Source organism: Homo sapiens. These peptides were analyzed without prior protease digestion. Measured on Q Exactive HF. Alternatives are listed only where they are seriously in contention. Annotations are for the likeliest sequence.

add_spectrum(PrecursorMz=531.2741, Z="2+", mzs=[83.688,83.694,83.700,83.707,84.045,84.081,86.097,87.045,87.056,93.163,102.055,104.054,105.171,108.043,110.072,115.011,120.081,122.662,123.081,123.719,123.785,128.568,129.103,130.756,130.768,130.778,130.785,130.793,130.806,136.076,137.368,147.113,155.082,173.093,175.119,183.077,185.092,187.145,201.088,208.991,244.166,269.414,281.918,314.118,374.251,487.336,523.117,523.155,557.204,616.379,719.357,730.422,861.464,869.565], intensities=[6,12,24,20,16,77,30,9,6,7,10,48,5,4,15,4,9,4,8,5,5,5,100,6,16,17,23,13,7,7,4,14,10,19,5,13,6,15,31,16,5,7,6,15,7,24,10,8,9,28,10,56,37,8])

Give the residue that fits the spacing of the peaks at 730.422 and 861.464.
Taking the difference yields 131.042, in agreement with methionine (M), residue mass 131.040.

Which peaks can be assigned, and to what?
[(147.113, "y1"), (374.251, "y3"), (487.336, "y4"), (616.379, "y5"), (730.422, "y6"), (861.464, "y7"), (201.088, "b2"), (129.103, "y1-H2O"), (183.077, "b2-H2O"), (314.118, "b3-H2O"), (557.204, "b5-H2O"), (102.055, "a1"), (173.093, "a2"), (84.045, "immonium E-H2O"), (84.081, "immonium K-NH3"), (86.097, "immonium L/I"), (87.056, "immonium N"), (104.054, "immonium M")]

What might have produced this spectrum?
EAMNEIRAK (high)

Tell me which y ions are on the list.
y1, y3, y4, y5, y6 and y7.

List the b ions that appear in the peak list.
b2.

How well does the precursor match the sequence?
From the calculated m/z, 531.2740, an error of +0.1 ppm follows.